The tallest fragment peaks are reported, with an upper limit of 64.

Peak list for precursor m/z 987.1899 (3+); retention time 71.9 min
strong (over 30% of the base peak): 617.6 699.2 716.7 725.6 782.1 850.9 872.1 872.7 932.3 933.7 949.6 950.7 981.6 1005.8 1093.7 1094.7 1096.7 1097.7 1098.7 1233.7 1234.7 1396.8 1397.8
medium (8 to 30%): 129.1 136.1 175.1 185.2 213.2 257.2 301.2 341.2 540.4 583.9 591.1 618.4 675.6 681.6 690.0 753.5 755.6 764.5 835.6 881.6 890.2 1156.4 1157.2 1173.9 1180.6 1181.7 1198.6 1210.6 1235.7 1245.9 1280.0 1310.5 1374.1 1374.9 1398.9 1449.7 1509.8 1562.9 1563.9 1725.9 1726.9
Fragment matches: 175.1: y1; 764.5: y6; 835.6: y7; 949.6: y8; 1096.7: y9; 1233.7: y10; 617.6: y10++; 1396.8: y11; 699.2: y11++; 1509.8: y12; 890.2: y15++; 933.7: y16++; 1210.6: y21++; 1245.9: y22++; 1374.1: y24++; 213.2: b2; 341.2: b3; 540.4: b5; 753.5: b7; 881.6: b8; 1093.7: b10; 1180.6: b11; 591.1: b11++; 690.0: b13++; 1449.7: b14; 725.6: b14++; 1562.9: b15; 782.1: b15++; 1725.9: b16; 932.3: b17++; 1005.8: b18++; 1198.6: b22++; 1280.0: b23++; 185.2: a2; 136.1: imm. Y; 950.7: y8 iso1; 1094.7: b10 iso1; 1097.7: y9 iso1; 1234.7: y10 iso1; 1397.8: y11 iso1; 1563.9: b15 iso1; 1726.9: b16 iso1
Matches:
1. LVQQAGRQPDSPTALYHFNASLYLLR via the M+1 peak (confidence 40%)
2. LVQQAGRQPDSPTALYHFN[+0.9840]ASLYLLR (confidence 25%)
Deamidation and a 13C precursor both add about 1 Da.

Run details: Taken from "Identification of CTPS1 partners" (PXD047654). Biological source: Homo sapiens. Experimental condition: strain: HEK293T; material: cells; extract: GFP-Trap immunoprecipitate, on-bead tryptic digest. The peptides come from proteins digested with trypsin. Measured on Orbitrap Fusion (HCD). Expect fragment mass errors of up to 0.5 m/z.